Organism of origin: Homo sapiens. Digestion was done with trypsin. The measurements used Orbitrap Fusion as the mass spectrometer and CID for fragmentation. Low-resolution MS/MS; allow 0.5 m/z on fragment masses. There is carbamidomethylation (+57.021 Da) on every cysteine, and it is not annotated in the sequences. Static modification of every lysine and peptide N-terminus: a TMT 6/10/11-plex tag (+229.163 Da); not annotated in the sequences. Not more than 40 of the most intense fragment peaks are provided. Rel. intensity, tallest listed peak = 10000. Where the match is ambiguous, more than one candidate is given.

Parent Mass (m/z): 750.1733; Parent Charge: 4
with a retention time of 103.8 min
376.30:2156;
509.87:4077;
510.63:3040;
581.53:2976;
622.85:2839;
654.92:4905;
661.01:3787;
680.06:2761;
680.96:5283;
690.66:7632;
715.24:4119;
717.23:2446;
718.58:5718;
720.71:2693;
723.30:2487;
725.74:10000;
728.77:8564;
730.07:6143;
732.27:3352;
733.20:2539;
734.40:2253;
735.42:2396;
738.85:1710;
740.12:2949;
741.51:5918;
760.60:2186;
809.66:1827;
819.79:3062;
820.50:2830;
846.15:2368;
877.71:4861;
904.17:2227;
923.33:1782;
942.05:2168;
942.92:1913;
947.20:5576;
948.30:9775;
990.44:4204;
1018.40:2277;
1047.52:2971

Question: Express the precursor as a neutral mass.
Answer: Taking the proton mass 1.00728 off the m/z and then multiplying by 4 gives 2996.664 Da.

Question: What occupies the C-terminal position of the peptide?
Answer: The residue is lysine (K).

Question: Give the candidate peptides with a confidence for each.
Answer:
- KVFANPEDCVAFGKGENAK | 0.99

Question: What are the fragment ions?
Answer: y9²⁺ (690.66) | y8²⁺ or y14-H2O³⁺ (654.92) | y12²⁺ (877.71) | y14²⁺ (990.44) | b5²⁺ (509.87) | y14³⁺ (661.01) | y11²⁺ (819.79) | y7²⁺ (581.53) | y15²⁺ (1047.52) | y10²⁺ (740.12) | b9²⁺ (760.60) | y13²⁺ (942.05) | y1 (376.30)

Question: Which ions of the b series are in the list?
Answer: b5 and b9.